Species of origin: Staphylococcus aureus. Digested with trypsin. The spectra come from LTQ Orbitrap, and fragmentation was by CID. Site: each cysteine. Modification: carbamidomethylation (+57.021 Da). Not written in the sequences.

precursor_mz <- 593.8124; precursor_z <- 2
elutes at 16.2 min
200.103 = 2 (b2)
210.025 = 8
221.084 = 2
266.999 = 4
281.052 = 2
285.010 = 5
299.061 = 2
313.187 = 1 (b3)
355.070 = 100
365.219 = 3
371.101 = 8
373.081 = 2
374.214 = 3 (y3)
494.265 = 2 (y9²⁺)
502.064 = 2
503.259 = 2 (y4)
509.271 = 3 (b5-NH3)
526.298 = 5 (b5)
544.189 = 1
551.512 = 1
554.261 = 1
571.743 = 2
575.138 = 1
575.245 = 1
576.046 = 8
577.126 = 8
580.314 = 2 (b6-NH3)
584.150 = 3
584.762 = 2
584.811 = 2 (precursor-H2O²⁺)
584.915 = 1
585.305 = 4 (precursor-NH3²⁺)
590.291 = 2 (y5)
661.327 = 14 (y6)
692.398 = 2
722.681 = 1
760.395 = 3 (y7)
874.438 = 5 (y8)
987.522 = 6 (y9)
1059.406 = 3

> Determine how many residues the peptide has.
It has 11 residues.

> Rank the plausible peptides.
AQLNVASEAQR
Confidence in the match: secure
Also possible: none

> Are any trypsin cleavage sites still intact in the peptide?
Count: 0.